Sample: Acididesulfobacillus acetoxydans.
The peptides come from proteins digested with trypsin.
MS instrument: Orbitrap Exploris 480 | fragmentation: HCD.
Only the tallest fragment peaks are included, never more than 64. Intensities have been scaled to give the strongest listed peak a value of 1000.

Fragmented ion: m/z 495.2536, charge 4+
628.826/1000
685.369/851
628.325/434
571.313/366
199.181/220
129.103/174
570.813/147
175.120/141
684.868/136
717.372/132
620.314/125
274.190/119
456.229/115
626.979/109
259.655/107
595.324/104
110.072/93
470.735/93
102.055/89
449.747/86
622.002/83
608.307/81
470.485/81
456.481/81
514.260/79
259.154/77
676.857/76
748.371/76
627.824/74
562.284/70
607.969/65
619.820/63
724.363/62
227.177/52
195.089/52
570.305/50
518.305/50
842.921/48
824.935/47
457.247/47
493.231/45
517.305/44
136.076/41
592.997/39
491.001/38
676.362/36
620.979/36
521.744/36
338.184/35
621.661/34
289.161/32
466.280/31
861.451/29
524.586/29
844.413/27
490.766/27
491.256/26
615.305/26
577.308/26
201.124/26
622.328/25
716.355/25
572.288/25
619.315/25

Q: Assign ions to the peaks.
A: y1 +R at 175.120; y2 +Y at 338.184; y3 +K at 466.280; y4 +E at 595.324; y5 +E at 724.363; y12 3+ at 524.586; y13 2+ +I at 842.921; y13 3+ at 562.284; y14 3+ +H at 607.969; y14 4+ at 456.229; y15 3+ +G at 626.979; y15 4+ at 470.485; b9 2+ at 514.260; b11 2+ +NL at 627.824; y4-H2O at 577.308; y4-H2O 2+ at 289.161; a2 at 129.103; p-NH3 4+ at 491.001; imm(E) at 102.055; imm(H) at 110.072; imm(Y) at 136.076; y14 4+ iso1 at 456.481; y15 4+ iso1 at 470.735; p-NH3 4+ iso1 at 491.256; y14 3+ iso1 at 608.307

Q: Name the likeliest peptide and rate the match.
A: VGHIDRGYENLEEKYR
Estimated probability: 99%
Also possible: none found